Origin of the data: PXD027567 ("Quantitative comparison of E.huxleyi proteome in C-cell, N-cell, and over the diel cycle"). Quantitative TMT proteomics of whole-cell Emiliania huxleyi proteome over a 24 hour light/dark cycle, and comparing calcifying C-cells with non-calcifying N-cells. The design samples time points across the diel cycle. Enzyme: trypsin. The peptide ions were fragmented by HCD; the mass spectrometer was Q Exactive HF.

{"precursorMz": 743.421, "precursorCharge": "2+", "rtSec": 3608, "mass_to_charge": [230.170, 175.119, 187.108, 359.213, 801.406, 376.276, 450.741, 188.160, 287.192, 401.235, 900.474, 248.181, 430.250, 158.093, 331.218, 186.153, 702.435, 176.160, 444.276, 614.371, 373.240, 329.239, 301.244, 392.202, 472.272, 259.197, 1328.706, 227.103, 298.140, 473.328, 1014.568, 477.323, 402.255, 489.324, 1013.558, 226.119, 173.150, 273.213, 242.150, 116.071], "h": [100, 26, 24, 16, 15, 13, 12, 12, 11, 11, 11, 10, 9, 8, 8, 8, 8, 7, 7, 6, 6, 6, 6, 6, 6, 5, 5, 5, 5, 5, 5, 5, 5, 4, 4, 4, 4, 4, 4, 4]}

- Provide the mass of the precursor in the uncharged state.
  Mass (neutral) 1484.827 Da, computed as (m/z − 1.00728) × 2.

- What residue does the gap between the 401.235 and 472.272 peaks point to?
  The peaks are 71.037 apart, matching alanine (A) with residue mass 71.037.

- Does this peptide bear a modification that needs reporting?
  Yes. On the peptide: a TMT 6/10/11-plex tag on the N-terminus.

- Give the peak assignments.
  175.119 y1 +R; 1014.568 y10; 287.192 b1 +(+229.16)-G; 401.235 b2 +N; 472.272 b3 +A; 801.406 b7; 900.474 b8 +V; 1013.558 b9 +I; 158.093 y1-NH3; 259.197 a1; 373.240 a2; 444.276 a3; 230.170 intact tag

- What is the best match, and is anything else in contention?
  {"(+229.16)-GNAGTGNVIQAVR": "99%"}

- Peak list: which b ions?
  b1, b2, b3, b7, b8 and b9.